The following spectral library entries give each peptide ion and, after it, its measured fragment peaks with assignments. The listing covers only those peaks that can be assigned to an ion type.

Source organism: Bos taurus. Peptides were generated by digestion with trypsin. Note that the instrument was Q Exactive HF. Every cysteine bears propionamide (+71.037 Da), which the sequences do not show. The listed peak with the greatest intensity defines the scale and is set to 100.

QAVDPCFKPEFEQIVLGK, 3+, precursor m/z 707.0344
147.112 [10] "y(1)"
172.107 [16] "a(2)"
182.092 [13] "b(2)-H2O"
200.103 [16] "b(2)"
204.134 [28] "y(2)"
244.110 [13] "internal-PC-CO"
272.106 [14] "internal-PC"
277.118 [8] "internal-EF"
282.143 [11] "b(3)-NH3"
299.169 [9] "b(3)"
317.218 [40] "y(3)"
396.187 [58] "b(4)-H2O"
416.286 [18] "y(4)"
547.269 [14] "internal-PCFK"
580.321 [26] "y(10)(2+)"
701.035 [17] "precursor-H2O(3+)"
804.927 [20] "y(13)(2+)"
814.362 [19] "b(7)-H2O"
843.408 [10] "b(14)-H2O(2+)"
853.453 [100] "y(14)(2+)"
951.490 [25] "y(16)-H2O(2+)"
1159.632 [62] "y(10)"
1434.803 [16] "y(12)"
Confidence: 99%